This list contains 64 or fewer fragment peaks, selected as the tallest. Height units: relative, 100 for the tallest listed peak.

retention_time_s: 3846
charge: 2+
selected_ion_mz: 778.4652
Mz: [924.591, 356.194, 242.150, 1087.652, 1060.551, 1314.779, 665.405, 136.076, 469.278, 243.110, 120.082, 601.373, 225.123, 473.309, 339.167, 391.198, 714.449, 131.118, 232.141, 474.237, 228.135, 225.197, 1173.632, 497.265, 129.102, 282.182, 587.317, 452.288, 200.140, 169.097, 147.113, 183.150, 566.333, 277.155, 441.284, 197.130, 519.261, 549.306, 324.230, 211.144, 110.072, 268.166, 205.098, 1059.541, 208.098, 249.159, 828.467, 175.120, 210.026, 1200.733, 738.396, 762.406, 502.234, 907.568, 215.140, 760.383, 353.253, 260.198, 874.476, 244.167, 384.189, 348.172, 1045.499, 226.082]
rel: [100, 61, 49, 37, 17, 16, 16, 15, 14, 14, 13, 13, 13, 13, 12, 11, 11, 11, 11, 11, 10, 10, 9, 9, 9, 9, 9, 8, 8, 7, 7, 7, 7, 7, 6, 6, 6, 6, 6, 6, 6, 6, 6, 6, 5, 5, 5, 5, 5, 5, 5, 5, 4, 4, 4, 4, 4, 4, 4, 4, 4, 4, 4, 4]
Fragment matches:
mz,ion
129.10,y1-H2O+
136.08,imm(Y)
147.11,y1+
183.15,internal PL-CO
200.14,internal NL-CO
211.14,internal PL
225.12,b2-NH3+
228.14,internal NL
242.15,b2+
243.11,internal QN
249.16,internal LY-CO
260.20,y2+
277.16,internal LY
324.23,internal PLL
339.17,b3-NH3+
356.19,b3+
391.20,internal NLY
441.28,a4+
452.29,internal PLLQ
469.28,b4+
473.31,y4+
519.26,internal QNLY
566.33,internal PLLQN
601.37,y5+
714.45,y6+
907.57,y8-NH3+
924.59,y8+
1087.65,y9+
1200.73,y10+
1314.78,y11+
ID: IQNLYPLLQNVLK
Confidence: 99%
Next best: none found
Modifications: none
Elemental formula: C73H122N18O19
Calculated monoisotopic mass: 1554.9134 Da
Intensity explained: 67%
Cleavages seen: 9 of 12
Protein: XPG N-terminal domain-containing protein (FUG_LOCUS244973, A0A4E9DUB5)
Location: 268-280
Measured neutral mass: 1554.916 Da
Order taken from the database: I1-Q2, P6-L7, N10-V11

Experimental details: Sample: Fusarium graminearum. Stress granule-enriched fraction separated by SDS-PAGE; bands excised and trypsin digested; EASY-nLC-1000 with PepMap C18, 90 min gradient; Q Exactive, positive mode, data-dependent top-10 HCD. Sample details: extract: stress granule-enriched fraction. Protein digestion was performed with trypsin. Source instrument: Q Exactive.